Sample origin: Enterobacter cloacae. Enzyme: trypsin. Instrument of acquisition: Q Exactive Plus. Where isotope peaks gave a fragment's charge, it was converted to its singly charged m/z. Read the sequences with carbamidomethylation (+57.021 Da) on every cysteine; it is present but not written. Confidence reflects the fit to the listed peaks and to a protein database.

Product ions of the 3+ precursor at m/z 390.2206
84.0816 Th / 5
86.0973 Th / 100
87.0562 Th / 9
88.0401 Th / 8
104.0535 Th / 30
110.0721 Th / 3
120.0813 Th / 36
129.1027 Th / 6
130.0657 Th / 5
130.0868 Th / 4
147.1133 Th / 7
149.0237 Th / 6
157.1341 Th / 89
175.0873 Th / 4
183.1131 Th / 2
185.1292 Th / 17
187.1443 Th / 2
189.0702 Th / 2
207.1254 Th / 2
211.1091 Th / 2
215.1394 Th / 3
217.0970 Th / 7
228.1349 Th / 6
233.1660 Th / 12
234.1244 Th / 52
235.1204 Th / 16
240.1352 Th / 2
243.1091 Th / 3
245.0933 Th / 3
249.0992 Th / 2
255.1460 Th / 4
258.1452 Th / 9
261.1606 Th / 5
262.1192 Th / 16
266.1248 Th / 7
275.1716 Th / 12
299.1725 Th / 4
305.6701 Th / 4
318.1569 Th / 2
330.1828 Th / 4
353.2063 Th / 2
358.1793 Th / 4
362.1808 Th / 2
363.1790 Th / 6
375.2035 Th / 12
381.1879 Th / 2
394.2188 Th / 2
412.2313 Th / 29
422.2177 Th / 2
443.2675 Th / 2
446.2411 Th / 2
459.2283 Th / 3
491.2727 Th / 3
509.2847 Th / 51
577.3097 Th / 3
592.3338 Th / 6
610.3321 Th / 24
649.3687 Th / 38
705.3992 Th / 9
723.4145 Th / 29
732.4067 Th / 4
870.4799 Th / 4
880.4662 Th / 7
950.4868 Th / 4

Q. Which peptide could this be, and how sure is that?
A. {"ALNFLTPHQK": 0.99}

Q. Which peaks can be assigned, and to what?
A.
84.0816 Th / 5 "imm(K-NH3)"
86.0973 Th / 100 "imm(L/I)"
87.0562 Th / 9 "imm(N)"
88.0401 Th / 8 "none"
104.0535 Th / 30 "none"
110.0721 Th / 3 "imm(H)"
120.0813 Th / 36 "imm(F)"
129.1027 Th / 6 "y1-H2O"
130.0657 Th / 5 "none"
130.0868 Th / 4 "y1-NH3"
147.1133 Th / 7 "y1"
149.0237 Th / 6 "none"
157.1341 Th / 89 "a2"
175.0873 Th / 4 "none"
183.1131 Th / 2 "none"
185.1292 Th / 17 "b2"
187.1443 Th / 2 "int LT-CO"
189.0702 Th / 2 "none"
207.1254 Th / 2 "int PH-CO"
211.1091 Th / 2 "none"
215.1394 Th / 3 "int LT"
217.0970 Th / 7 "none"
228.1349 Th / 6 "int LN"
233.1660 Th / 12 "int FL-CO"
234.1244 Th / 52 "int NF-CO"
235.1204 Th / 16 "int PH"
240.1352 Th / 2 "none"
243.1091 Th / 3 "none"
245.0933 Th / 3 "none"
249.0992 Th / 2 "none"
255.1460 Th / 4 "y4 2+"
258.1452 Th / 9 "y2-NH3"
261.1606 Th / 5 "int FL"
262.1192 Th / 16 "int NF"
266.1248 Th / 7 "int HQ"
275.1716 Th / 12 "y2"
299.1725 Th / 4 "b3"
305.6701 Th / 4 "y5 2+"
318.1569 Th / 2 "none"
330.1828 Th / 4 "none"
353.2063 Th / 2 "y6-H2O 2+"
358.1793 Th / 4 "none"
362.1808 Th / 2 "none"
363.1790 Th / 6 "int PHQ"
375.2035 Th / 12 "int LNF"
381.1879 Th / 2 "none"
394.2188 Th / 2 "y3-H2O"
412.2313 Th / 29 "y3"
422.2177 Th / 2 "none"
443.2675 Th / 2 "none"
446.2411 Th / 2 "b4"
459.2283 Th / 3 "none"
491.2727 Th / 3 "y4-H2O"
509.2847 Th / 51 "y4"
577.3097 Th / 3 "none"
592.3338 Th / 6 "none"
610.3321 Th / 24 "y5"
649.3687 Th / 38 "none"
705.3992 Th / 9 "none"
723.4145 Th / 29 "y6"
732.4067 Th / 4 "none"
870.4799 Th / 4 "y7"
880.4662 Th / 7 "none"
950.4868 Th / 4 "none"

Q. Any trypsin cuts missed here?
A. Count: 0.